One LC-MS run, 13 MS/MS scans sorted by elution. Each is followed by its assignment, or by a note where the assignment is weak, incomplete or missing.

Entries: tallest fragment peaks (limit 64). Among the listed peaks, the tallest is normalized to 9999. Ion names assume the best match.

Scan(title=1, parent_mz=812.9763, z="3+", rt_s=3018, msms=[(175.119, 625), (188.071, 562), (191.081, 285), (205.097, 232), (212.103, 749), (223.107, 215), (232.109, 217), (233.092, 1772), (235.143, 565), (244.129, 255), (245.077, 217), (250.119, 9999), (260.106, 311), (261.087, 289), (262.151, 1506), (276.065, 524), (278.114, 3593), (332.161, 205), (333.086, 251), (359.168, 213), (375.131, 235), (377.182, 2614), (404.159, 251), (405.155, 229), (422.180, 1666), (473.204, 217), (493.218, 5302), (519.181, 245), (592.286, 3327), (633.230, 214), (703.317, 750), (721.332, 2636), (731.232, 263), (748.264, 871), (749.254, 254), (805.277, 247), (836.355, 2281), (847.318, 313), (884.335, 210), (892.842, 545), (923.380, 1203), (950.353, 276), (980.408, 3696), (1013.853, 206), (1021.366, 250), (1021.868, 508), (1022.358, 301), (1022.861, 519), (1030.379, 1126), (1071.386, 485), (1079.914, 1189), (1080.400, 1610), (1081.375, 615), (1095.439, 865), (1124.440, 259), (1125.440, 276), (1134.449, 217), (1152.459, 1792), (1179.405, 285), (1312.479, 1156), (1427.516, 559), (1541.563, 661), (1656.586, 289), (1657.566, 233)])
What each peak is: y1 +R at 175.119, y2 +S at 262.151, y3 +C(+57.02) at 422.180, y4 +A at 493.218, y5 +V at 592.286, y6 +E at 721.332, y7 +D at 836.355, y8 +S at 923.380, y9 +G at 980.408, y10 +D at 1095.439, y11 +G at 1152.459, y12 +C(+57.02) at 1312.479, y13 +D at 1427.516, y14 +N at 1541.563, y15 +D at 1656.586, y16^2+ +K at 892.842, y17^2+ +D at 950.353, y18^2+ +C(+57.02) at 1030.379, y19^2+ +V at 1079.914, b2 +NY at 278.114, b3 +V at 377.182, b9 at 1124.440, y3-NH3 at 405.155, y6-H2O at 703.317, y11-H2O at 1134.449, y16-NH3^2+ at 884.335, y18-H2O^2+ at 1021.366, y18-NH3^2+ at 1021.868, y19-NH3^2+ at 1071.386, b2-H2O at 260.106, b2-NH3 at 261.087, b3-H2O at 359.168, b13-H2O^2+ at 748.264, a2 at 250.119, int. DK at 244.129, int. DE at 245.077, int. C(+57.02)D at 276.065, int. DC(+57.02)G at 333.086, int. VC(+57.02)D at 375.131, int. C(+57.02)DK at 404.159, b9 13C at 1125.440
Potential peptides:
#1 NYVC(+57.02)DKDNDC(+57.02)GDGSDEVAC(+57.02)SR with an M+1 precursor (confidence 99%)
Protein's organism: Nematostella vectensis

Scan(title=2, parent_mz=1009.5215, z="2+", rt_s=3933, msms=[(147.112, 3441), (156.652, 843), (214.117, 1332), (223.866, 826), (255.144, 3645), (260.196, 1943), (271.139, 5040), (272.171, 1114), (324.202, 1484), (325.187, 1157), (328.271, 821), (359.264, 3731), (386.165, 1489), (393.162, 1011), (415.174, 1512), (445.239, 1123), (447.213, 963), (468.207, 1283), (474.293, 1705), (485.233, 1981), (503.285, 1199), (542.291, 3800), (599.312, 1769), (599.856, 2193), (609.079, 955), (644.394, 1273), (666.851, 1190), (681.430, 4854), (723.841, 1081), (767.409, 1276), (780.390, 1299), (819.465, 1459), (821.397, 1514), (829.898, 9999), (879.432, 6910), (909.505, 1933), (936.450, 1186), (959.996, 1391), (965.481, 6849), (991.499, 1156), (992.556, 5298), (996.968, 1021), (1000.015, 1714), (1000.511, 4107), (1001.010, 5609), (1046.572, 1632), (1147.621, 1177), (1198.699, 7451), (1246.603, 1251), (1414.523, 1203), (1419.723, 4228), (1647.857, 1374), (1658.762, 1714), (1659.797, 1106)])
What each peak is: y1 +K at 147.112, y2 +L at 260.196, y3 +V at 359.264, y4 +D at 474.293, y6 +AV at 644.394, y8 +HQ at 909.505, y9 +H at 1046.572, y10 +T at 1147.621, y12^2+ +NA at 666.851, y13 +S at 1419.723, y15 +DI at 1647.857, b2 +VN at 214.117, b3 +G at 271.139, b5 +VD at 485.233, b16 at 1658.762, b16^2+ at 829.898, b17^2+ +V at 879.432, b5-NH3 at 468.207, precursor-H2O^2+ at 1000.015, precursor-NH3^2+ at 1000.511, int. NGVD at 386.165, precursor-NH3^2+ 13C at 1001.010
Potential peptides:
#1 VNGVDISNATHHQAVDVLK with an M+1 precursor (confidence 90%)
Protein's organism: Nematostella vectensis

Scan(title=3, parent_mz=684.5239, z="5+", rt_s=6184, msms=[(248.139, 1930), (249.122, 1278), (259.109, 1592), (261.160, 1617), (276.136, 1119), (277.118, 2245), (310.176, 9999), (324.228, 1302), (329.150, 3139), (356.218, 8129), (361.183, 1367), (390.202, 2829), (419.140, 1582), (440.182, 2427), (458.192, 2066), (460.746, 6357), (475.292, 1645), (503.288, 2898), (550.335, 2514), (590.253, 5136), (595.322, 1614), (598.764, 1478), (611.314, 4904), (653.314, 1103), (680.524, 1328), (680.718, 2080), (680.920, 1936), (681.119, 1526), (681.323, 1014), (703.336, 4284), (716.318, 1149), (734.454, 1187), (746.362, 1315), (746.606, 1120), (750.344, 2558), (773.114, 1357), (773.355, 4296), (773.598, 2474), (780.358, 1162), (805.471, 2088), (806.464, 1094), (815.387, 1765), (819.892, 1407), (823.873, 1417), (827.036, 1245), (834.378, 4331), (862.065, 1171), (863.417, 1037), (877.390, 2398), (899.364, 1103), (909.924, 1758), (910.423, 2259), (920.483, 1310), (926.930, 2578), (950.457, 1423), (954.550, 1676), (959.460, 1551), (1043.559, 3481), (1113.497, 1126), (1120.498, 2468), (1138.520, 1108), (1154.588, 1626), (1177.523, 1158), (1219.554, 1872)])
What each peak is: y2 +YK at 310.176, y7 at 920.483, y7^2+ at 460.746, y12^2+ at 780.358, y13^2+ +S at 823.873, y15^2+ +TA at 909.924, y16^2+ +V at 959.460, y19^3+ +DWV at 773.355, y21^3+ +HE at 862.065, b2 +QF at 276.136, b13^2+ at 750.344, y11-NH3^2+ at 703.336, y16-H2O^2+ at 950.457, b2-NH3 at 259.109, b3-NH3 at 419.140, b7-H2O at 716.318, b8-H2O at 815.387, b11-H2O^2+ at 598.764, b16-NH3^2+ at 877.390, a2 at 248.139, precursor-H2O^5+ at 680.524, precursor-NH3^5+ at 680.718, precursor-NH3^5+ 13C at 680.920, precursor-NH3^5+ 13C2 at 681.119, precursor-NH3^5+ 13C3 at 681.323, y15^2+ 13C at 910.423
Potential peptides:
#1 QFC(+57.02)GGALVHEDWVVTASHC(+57.02)INDIRPEDYK with an M+2 precursor (confidence 90%)
Protein's organism: Nematostella vectensis

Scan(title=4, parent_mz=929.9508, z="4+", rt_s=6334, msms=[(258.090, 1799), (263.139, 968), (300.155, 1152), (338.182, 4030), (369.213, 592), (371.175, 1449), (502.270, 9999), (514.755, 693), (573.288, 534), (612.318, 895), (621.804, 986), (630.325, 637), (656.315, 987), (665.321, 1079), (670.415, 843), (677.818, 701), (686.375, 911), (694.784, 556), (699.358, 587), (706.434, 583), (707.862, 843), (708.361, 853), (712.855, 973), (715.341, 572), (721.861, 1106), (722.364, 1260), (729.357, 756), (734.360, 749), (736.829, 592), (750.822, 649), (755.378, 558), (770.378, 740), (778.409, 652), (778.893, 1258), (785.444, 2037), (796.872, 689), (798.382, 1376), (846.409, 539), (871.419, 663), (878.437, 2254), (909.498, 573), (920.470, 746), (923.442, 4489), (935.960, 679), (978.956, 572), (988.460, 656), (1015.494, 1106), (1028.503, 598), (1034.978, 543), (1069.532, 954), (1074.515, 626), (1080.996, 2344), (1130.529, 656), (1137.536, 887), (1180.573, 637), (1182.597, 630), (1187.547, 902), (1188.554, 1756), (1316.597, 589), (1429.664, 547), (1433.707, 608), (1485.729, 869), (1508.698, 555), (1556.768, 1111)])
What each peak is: y2 +YR at 338.182, y7 at 878.437, y8 +H at 1015.494, y9 +D at 1130.529, y10 +G at 1187.547, y11 +E at 1316.597, y12 +L at 1429.664, y12^2+ at 715.341, y13^2+ +Y at 796.872, y14^2+ +V at 846.409, y16^2+ +PG at 923.442, y19^2+ +GEE at 1080.996, y20^2+ +L at 1137.536, b2 +VY at 263.139, b8 at 1028.503, b8^2+ at 514.755, b10^2+ +VD at 621.804, b11^2+ +S at 665.321, b12^2+ +L at 721.861, b13^2+ +L at 778.409, b16^2+ +GEE at 935.960, y17-H2O^2+ at 978.956, b4-H2O at 502.270, b11-H2O^2+ at 656.315, b12-H2O^2+ at 712.855, int. LGE at 300.155, b12^2+ 13C at 722.364, y10 13C at 1188.554
Potential peptides:
#1 VYEKELEHVDSLLGEEPGVYLEGDHPTINDYR with an M+1 precursor (confidence 99%)
Protein's organism: Nematostella vectensis

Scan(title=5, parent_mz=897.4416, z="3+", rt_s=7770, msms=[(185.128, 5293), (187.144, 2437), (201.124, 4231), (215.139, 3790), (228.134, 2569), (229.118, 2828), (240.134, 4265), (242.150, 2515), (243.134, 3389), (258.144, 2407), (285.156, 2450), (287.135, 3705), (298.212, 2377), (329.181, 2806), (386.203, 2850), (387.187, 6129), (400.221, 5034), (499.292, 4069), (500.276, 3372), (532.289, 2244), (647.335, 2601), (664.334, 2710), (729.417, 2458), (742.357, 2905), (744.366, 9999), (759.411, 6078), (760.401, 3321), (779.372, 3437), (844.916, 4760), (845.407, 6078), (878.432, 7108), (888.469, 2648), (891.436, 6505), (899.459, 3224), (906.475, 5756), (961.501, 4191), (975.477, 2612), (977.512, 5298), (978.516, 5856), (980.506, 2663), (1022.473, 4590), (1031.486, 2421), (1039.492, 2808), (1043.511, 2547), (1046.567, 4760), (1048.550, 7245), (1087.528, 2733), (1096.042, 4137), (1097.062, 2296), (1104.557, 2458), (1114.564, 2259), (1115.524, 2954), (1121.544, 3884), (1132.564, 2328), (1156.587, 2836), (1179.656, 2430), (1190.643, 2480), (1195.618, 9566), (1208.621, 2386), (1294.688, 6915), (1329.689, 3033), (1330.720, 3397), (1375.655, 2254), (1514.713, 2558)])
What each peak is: y4 at 532.289, y6 +PD at 744.366, y7 +F at 891.436, y8 +M at 1022.473, y9 +V at 1121.544, b2 +LA at 185.128, b3 +L at 298.212, b6 +YEG at 647.335
Potential peptides:
#1 LALYEGITDAKDMFVMFPDTFHK with an M+1 precursor (confidence 90%)
Protein's organism: Nematostella vectensis

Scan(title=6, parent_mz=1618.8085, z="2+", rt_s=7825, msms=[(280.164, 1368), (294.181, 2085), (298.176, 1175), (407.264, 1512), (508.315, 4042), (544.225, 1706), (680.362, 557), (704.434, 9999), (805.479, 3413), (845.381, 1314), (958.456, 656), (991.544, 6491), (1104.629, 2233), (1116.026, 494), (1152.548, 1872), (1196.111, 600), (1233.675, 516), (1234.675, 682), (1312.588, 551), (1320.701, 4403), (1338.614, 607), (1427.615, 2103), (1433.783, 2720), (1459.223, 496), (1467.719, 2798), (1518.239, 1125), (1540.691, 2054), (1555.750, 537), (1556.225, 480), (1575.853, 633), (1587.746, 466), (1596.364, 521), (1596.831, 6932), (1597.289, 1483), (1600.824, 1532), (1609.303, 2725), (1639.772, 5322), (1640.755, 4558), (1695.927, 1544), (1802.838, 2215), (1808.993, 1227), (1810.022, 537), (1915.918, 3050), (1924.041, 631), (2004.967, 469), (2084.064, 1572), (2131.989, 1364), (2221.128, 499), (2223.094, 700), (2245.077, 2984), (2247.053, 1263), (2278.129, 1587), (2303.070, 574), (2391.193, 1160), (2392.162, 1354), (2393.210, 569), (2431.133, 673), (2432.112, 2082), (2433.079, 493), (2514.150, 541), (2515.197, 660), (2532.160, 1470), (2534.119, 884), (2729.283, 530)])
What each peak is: y2 +FK at 294.181, y3 +I at 407.264, y4 +T at 508.315, y6 +PV at 704.434, y7 +T at 805.479, y9 +GE at 991.544, y10 +I at 1104.629, y11 +E at 1233.675, y12 +S at 1320.701, y13 +L at 1433.783, y14 +Y at 1596.831, y15 +V at 1695.927, y16 +L at 1808.993, y17 +D at 1924.041, y18 +C(+57.02) at 2084.064, y19 +H at 2221.128, y20 +G at 2278.129, y21 +L at 2391.193, y21^2+ at 1196.111, y26^2+ at 1467.719, y27^2+ +T at 1518.239, b8 at 845.381, b9 +L at 958.456, b11 +GH at 1152.548, b12 +C(+57.02) at 1312.588, b13 +D at 1427.615, b14 +L at 1540.691, b15 +V at 1639.772, b16 +Y at 1802.838, b17 +L at 1915.918, b19 +SE at 2131.989, b20 +I at 2245.077, b22 +GE at 2431.133, b23 +T at 2532.160, y26-NH3^2+ at 1459.223, b23-H2O at 2514.150, precursor-H2O^2+ at 1609.303, int. TPV-H2O at 280.164, int. TPV at 298.176, int. PTTED at 544.225, y11 13C at 1234.675
Potential peptides:
#1 VTTPTTEDLGHC(+57.02)DLVYLSEIGETPVTIFK with an M+1 precursor (confidence 99%)
Protein's organism: Nematostella vectensis

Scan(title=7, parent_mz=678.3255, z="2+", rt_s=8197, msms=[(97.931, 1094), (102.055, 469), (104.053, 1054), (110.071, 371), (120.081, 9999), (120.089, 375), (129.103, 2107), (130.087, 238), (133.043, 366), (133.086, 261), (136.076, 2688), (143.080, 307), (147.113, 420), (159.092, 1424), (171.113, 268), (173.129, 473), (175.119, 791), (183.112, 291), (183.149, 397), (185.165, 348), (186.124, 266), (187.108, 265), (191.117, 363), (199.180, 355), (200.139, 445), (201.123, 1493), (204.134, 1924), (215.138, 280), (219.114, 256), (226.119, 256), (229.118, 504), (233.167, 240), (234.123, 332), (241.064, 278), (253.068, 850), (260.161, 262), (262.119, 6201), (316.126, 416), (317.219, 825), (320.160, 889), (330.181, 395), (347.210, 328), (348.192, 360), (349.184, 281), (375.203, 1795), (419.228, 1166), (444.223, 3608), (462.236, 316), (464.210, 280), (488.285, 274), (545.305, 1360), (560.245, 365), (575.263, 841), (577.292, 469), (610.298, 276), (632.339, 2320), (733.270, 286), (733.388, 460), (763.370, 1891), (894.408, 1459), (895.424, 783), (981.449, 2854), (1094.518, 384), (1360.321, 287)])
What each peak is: y1 +K at 147.113, y2 +G at 204.134, y3 +I at 317.219, y5 +GN at 488.285, y6 +G at 545.305, y7 +S at 632.339, y8 +M at 763.370, y9 +M at 894.408, y10 +S at 981.449, y11 +L at 1094.518, b2 +(+43.01)-AF at 262.119, b3 +L at 375.203, b4 +S at 462.236, y1-H2O at 129.103, y1-NH3 at 130.087, y2-H2O at 186.124, y2-NH3 at 187.108, b4-H2O at 444.223, b5-H2O at 575.263, a2 at 234.123, a3 at 347.210, int. IG at 171.113, int. LS-CO at 173.129, int. LS-H2O at 183.112, int. LS at 201.123, int. SGGN at 316.126, int. FLS-H2O at 330.181, int. FLS at 348.192, immonium M at 104.053, immonium F at 120.081
Potential peptides:
#1 (+43.01)-AFLSMMSGGNIGK (confidence 90%)
Protein's organism: Nematostella vectensis

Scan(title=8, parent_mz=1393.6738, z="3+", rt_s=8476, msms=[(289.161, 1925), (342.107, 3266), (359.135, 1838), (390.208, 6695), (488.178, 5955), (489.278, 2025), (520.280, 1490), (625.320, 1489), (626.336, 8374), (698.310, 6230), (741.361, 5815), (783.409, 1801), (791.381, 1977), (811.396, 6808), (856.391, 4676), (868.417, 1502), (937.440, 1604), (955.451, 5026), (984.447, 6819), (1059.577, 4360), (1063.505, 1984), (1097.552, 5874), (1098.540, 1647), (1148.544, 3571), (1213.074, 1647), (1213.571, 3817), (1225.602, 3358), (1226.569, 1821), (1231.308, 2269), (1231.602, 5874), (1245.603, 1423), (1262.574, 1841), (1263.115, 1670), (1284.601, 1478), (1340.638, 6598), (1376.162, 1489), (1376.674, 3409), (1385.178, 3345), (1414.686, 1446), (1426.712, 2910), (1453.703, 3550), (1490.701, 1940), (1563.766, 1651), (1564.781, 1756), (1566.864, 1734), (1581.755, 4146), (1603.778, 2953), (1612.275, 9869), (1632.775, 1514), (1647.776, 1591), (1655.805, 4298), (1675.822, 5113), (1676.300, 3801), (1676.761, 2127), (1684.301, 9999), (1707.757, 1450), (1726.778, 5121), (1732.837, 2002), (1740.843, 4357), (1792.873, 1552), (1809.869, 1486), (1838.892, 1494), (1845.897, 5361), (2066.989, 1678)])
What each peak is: y2 +NR at 289.161, y3 +T at 390.208, y4 +V at 489.278, y5 +H at 626.336, y6 +N(+0.98) at 741.361, y7 +D at 856.391, y8 +Q at 984.447, y10 +EL at 1226.569, y12 +LN at 1453.703, y13 +Q at 1581.755, y13^2+ at 791.381, y15 +LD at 1809.869, y17 +QE at 2066.989, y19^2+ +TQ at 1148.544, y20^2+ +E at 1213.074, y23^2+ +NIV at 1376.162, y26^2+ +FEV at 1563.766, y27^2+ +P at 1612.275, y28^2+ +S at 1655.805, y29^2+ +G at 1684.301, y30^2+ +L at 1740.843, y32^2+ +PI at 1845.897, b3 +WGD at 359.135, b4 +E at 488.178, b6 +PI at 698.310, b7 +L at 811.396, b8 +G at 868.417, b9 +S at 955.451, y27-NH3^2+ at 1603.778, b9-H2O at 937.440, y20^2+ 13C at 1213.571, y23^2+ 13C at 1376.674
Potential peptides:
#1 WGDEPILGSPFEVNIVETQQELDQLNELQDN(+0.98)HVTNR with an M+1 precursor (confidence 90%)
Protein's organism: Nematostella vectensis

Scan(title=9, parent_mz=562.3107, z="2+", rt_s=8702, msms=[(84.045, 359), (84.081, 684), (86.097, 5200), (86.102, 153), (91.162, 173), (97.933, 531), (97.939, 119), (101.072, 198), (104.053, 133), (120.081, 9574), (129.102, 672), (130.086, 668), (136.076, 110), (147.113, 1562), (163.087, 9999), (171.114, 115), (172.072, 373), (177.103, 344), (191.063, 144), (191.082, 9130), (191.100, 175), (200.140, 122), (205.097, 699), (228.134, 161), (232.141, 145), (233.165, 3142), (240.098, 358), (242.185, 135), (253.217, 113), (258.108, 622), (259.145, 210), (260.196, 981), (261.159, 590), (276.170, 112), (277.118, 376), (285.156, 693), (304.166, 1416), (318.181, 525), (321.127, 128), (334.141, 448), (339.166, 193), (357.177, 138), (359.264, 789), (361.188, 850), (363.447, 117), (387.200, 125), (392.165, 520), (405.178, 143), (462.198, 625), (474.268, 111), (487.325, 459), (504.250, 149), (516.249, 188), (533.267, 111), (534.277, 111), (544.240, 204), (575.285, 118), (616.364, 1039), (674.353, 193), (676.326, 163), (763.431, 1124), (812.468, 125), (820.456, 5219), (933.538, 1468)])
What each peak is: y1 +K at 147.113, y2 +L at 260.196, y3 +V at 359.264, y4 +Q at 487.325, y5 +E at 616.364, y6 +F at 763.431, y7 +G at 820.456, y8 +L at 933.538, b1 +(+43.01)-F at 191.082, b2 +L at 304.166, b3 +G at 361.188, y1-H2O at 129.102, y1-NH3 at 130.086, y2-H2O at 242.185, a1 at 163.087, a2 at 276.170, int. LG at 171.114, int. GF-CO at 177.103, int. QV-CO at 200.140, int. GF at 205.097, int. QV at 228.134, int. EQ-H2O at 240.098, int. EQ at 258.108, int. FE at 277.118, int. LGF at 318.181, int. GFE at 334.141, int. EQV-H2O at 339.166, int. EQV at 357.177, int. FEQ at 405.178, int. GFEQ at 462.198, immonium E-H2O at 84.045, immonium K-NH3 at 84.081, immonium L/I at 86.097, immonium Q at 101.072, immonium F at 120.081
Potential peptides:
#1 (+43.01)-FLGFEQVLK (confidence 90%)

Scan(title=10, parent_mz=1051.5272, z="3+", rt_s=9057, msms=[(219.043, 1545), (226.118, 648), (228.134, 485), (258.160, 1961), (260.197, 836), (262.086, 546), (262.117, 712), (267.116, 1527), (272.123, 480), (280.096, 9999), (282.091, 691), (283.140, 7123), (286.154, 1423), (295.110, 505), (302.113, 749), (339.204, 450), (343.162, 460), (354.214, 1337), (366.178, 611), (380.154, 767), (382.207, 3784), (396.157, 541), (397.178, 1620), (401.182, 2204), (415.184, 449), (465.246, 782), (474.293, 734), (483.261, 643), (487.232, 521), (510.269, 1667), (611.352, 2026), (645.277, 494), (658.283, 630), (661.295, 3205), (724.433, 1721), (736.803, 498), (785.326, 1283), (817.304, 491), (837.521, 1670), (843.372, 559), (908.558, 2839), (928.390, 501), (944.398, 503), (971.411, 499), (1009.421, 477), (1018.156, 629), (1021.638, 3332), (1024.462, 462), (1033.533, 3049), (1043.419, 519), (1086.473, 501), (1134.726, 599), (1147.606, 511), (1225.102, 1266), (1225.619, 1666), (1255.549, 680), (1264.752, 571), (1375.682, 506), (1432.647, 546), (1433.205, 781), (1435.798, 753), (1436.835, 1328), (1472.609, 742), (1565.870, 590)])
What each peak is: y2 +LK at 260.197, y4 +DV at 474.293, y5 +H at 611.352, y6 +L at 724.433, y7 +L at 837.521, y8 +A at 908.558, y9 +L at 1021.638, y10 +I at 1134.726, b2 +VW at 286.154, b3 +D at 401.182, b12 at 1472.609, b12^2+ at 736.803, a2 at 258.160, int. LHD at 366.178, int. IEGD at 415.184, int. LHDV at 465.246
Potential peptides:
#1 VWDYYDKDNSGEIEGDEILALLHDVLK with an M+3 precursor (confidence 85%)
#2 VWDYYDKDN(+0.98)SGEIEGDEILALLHDVLK with an M+2 precursor (confidence 5%)
Protein's organism: Nematostella vectensis

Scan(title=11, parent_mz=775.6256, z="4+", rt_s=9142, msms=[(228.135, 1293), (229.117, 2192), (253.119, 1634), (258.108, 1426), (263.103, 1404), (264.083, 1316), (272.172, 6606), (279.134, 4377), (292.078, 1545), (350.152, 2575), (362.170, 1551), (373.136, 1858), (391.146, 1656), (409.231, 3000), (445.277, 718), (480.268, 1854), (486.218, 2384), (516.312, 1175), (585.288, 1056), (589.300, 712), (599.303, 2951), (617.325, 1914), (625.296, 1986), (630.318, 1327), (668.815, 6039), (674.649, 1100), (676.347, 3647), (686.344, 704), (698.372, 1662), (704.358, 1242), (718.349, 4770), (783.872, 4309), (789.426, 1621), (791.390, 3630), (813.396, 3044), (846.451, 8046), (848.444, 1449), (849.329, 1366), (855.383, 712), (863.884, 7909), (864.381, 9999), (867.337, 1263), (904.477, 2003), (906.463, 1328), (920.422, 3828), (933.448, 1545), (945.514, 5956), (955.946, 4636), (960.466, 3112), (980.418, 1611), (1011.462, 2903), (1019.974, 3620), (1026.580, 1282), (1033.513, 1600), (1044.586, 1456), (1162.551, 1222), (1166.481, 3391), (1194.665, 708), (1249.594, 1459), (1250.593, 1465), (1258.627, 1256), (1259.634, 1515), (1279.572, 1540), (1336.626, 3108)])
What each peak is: y2 +PR at 272.172, y3 +H at 409.231, y4 +A at 480.268, y5 +H at 617.325, y6 +S at 704.358, y7 +S at 791.390, y8 +L at 904.477, y9 +E at 1033.513, y10 +E at 1162.551, y11 +S at 1249.594, y11^2+ at 625.296, y12 +S at 1336.626, y12^2+ at 668.815, y13^2+ +V at 718.349, y14^2+ +M at 783.872, y15^2+ +C(+57.02) at 863.884, y16^2+ +L at 920.422, y17^2+ +A at 955.946, y18^2+ +Q at 1019.974, b2 +LD at 229.117, b5 +GEA at 486.218, b6 +I at 599.303, b7 +V at 698.372, b8 +D at 813.396, b9 +F at 960.466, b12 +VQA at 1258.627, y6-H2O at 686.344, y15-NH3^2+ at 855.383, y18-NH3^2+ at 1011.462, int. VQ at 228.135, int. GEA at 258.108, int. DF at 263.103, int. C(+57.02)M-CO at 264.083, int. C(+57.02)M at 292.078, int. VDF at 362.170, int. DGEA at 373.136, int. C(+57.02)MV at 391.146, y15^2+ 13C at 864.381, y11 13C at 1250.593, b12 13C at 1259.634
Potential peptides:
#1 LDGEAIVDFVQALC(+57.02)MVSSEELSSHAHPR with an M+2 precursor (confidence 99%)
Protein's organism: Nematostella vectensis

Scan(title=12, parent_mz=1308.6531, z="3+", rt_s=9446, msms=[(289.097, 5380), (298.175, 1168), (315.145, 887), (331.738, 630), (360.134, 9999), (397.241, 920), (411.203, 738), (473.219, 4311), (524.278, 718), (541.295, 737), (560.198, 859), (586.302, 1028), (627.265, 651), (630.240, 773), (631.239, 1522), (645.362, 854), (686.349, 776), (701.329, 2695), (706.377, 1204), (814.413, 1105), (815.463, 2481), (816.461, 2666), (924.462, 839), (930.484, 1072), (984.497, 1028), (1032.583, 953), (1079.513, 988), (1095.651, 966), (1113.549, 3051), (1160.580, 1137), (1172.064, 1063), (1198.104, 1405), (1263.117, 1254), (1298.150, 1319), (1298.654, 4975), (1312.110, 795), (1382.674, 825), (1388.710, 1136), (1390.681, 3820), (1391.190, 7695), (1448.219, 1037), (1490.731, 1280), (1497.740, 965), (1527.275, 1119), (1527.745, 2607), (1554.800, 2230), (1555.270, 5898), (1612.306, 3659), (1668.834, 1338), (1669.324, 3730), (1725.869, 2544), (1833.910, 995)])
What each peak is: y5 at 645.362, y7 +GL at 815.463, y8 +D at 930.484, y10 +TE at 1160.580, y24^2+ at 1390.681, y26^2+ +SL at 1490.731, y30^2+ at 1668.834, b2 +C(+57.02)Q at 289.097, b3 +A at 360.134, b4 +L at 473.219, b5 +L at 586.302, b6 +D at 701.329, b7 +L at 814.413, b9-H2O at 924.462, int. SLP at 298.175, y7 13C at 816.461, y24^2+ 13C at 1391.190, y30^2+ 13C at 1669.324
Potential peptides:
#1 C(+57.02)QALLDLGASLPLLDSLTYKDMDEVTEDGLEQLQK with an M+2 precursor (confidence 90%)
Protein's organism: Nematostella vectensis

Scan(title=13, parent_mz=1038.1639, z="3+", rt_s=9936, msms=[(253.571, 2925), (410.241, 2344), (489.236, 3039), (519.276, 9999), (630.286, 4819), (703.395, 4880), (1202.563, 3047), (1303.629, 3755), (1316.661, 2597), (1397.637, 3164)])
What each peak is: y5 at 519.276, y7 +AI at 703.395, y12 at 1303.629
Potential peptides:
#1 LFDDAFPGFVN(+0.98)DLVQEEENDLAIGDSIK with an M+1 precursor (confidence 25%)
#2 LFDDAFPGFVNDLVQEEENDLAIGDSIK with an M+2 precursor (confidence 15%)
#3 LFDDAFPGFVNDLVQEEEN(+0.98)DLAIGDSIK with an M+1 precursor (confidence 10%)
#4 LFDDAFPGFVNDLVQ(+0.98)EEENDLAIGDSIK with an M+1 precursor (confidence 5%)
#5 another sequence or form (confidence 45%)

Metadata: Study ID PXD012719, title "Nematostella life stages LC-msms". Sample organism: Nematostella vectensis. Proteolysis was carried out with trypsin. These are HCD spectra acquired on Q Exactive.